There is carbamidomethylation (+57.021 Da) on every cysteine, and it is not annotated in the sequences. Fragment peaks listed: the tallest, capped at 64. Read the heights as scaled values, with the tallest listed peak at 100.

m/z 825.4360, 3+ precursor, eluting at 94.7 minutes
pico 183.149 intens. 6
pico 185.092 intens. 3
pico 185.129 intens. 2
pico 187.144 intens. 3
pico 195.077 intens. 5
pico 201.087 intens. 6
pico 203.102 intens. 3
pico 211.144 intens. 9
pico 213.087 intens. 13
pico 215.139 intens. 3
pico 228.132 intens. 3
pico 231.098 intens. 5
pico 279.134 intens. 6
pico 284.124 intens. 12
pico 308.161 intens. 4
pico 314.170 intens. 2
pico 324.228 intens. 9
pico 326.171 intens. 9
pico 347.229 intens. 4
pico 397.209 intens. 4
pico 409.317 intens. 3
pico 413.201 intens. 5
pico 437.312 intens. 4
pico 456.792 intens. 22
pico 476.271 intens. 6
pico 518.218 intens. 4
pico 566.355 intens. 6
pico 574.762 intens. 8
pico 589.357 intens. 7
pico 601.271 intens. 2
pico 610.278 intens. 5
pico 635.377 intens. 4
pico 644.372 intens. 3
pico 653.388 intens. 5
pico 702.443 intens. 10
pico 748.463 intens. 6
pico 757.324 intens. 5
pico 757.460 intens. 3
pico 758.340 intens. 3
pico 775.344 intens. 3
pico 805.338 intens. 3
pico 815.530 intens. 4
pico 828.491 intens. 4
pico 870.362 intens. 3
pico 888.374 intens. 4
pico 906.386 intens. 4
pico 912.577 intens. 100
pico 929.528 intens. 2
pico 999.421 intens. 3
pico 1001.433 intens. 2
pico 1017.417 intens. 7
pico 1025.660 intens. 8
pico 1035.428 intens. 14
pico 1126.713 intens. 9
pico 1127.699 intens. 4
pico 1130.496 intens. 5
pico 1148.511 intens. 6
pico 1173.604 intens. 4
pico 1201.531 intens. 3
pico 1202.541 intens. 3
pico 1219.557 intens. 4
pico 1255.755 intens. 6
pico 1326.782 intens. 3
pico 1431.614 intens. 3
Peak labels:
y8	912.577
y8 2+	456.792
b9	1035.428
b2-H2O	213.087
y6	702.443
y10	1126.713
int. IPL	324.228
int. IP	211.144
b3-H2O	326.171
y9	1025.660
b9-H2O	1017.417
y5	589.357
int. AE	201.087
y4	476.271
int. PLLIE	566.355
y11	1255.755
b10	1148.511
int. IP-CO	183.149
b2	231.098
int. PLLIES	653.388
b10-H2O	1130.496
b4-H2O	413.201
b7-H2O	757.324
y7	815.530
b11	1219.557
y3	347.229
b8	906.386
b8-H2O	888.374
int. IPLL	437.312
y12	1326.782
int. TL	215.139
b11-NH3	1202.541
b11-H2O	1201.531
b13-H2O	1431.614
b7	775.344
int. TL-CO	187.144
a2	203.102
int. ELA	314.170
int. LA	185.129
Best hit: ETLSQDTMELAETIPLLIESIK
Reliability: 99%
Modifications: none | Formula: C108H184N24O39S | Calculated mass: 2473.2873 Da | Mass error: -0.5 ppm | Bond coverage: 14 of 21 | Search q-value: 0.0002 | Protein's organism: Psylliodes chrysocephalus | Precursor neutral mass: 2473.286 Da | Residues whose order the peaks leave open: E1-T2, L3-T7, S20-K22

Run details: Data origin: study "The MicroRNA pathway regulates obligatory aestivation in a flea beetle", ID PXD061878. The sample under study is from Psylliodes chrysocephalus. Experimental condition: material: whole body, adult females (pool of 4). Enzyme: trypsin. Acquisition details: instrument Q Exactive, fragmentation HCD.